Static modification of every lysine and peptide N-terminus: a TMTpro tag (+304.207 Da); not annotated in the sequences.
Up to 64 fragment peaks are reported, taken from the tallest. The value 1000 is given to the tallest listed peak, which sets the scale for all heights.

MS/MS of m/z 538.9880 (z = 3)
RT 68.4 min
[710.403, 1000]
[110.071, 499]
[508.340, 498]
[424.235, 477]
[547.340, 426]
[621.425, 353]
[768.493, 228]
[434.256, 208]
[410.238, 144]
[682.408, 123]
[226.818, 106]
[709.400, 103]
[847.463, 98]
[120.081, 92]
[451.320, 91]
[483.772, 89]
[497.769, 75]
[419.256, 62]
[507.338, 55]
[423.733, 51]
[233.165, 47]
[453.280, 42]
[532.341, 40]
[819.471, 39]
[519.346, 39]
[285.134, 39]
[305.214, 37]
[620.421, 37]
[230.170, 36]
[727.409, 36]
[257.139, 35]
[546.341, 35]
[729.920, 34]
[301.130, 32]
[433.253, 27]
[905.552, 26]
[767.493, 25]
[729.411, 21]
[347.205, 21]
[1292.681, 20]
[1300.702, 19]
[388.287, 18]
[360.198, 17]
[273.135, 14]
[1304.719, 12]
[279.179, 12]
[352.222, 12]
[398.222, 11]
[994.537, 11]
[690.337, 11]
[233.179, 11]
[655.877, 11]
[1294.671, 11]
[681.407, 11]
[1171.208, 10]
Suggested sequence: EIYHFIGK (low) or ELYHFIGK (low)
These differ only by I and L, which have the same mass.
Precursor neutral mass: 1613.942 Da
Explained peaks (first sequence):
110.071 → imm(H)
120.081 → imm(F)
257.139 → int. HF-CO
273.135 → int. YH-CO
285.134 → int. HF
301.130 → int. YH
305.214 → intact tag
424.235 → b4 2+
434.256 → b1
451.320 → y1
453.280 → y5 2+
497.769 → b5 2+
508.340 → y2
519.346 → a2
547.340 → b2
621.425 → y3
682.408 → a3
710.403 → b3
768.493 → y4
819.471 → a4
847.463 → b4
905.552 → y5
994.537 → b5

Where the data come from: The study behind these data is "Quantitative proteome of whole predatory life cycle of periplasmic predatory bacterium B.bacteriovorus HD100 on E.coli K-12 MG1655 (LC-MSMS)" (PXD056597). The sample was taken from Bdellovibrio bacteriovorus HD100. Recorded for this sample: strain: HD100 and K-12 MG1655; material: cell pellet; genotype: wild type; medium: Ca/HEPES buffer. The enzyme used for digestion was trypsin. Measurements were performed with Orbitrap Fusion Lumos as the instrument.